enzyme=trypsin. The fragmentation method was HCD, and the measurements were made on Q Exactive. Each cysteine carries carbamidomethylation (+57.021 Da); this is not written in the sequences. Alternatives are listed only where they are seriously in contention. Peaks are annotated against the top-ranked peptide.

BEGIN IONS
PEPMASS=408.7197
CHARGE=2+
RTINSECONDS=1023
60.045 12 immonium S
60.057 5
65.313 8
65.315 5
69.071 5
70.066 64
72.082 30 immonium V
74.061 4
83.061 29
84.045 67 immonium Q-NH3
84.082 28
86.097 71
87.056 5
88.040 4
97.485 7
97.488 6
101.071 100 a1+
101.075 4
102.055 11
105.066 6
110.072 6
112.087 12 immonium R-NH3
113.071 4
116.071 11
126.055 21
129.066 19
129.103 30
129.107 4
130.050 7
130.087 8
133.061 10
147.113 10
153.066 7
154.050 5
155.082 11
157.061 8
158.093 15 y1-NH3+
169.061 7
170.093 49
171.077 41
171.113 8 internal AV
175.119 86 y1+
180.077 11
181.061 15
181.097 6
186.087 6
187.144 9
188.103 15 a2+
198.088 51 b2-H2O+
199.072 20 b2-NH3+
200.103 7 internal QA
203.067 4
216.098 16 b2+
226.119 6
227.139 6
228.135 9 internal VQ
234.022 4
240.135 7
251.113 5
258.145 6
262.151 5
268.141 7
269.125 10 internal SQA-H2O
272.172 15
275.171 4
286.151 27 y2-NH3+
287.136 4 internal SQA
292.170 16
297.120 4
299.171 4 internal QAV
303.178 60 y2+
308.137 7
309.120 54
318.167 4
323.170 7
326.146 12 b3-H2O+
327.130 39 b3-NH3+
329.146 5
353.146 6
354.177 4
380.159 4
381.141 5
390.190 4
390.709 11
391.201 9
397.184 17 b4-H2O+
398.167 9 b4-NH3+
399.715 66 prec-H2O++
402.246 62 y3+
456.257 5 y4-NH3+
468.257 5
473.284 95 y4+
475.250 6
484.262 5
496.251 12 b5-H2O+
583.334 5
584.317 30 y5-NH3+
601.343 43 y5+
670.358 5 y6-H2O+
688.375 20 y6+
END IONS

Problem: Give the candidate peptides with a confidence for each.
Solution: {"QSQAVQR": "99%"}

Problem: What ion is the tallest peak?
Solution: The peak at m/z 101.071 is the ion a1+, which here means the first residue (Q), charge 1+, minus CO.

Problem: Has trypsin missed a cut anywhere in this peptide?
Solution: The peptide contains none.

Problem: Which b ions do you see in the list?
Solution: b2.

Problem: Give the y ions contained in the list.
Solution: y1, y2, y3, y4, y5 and y6.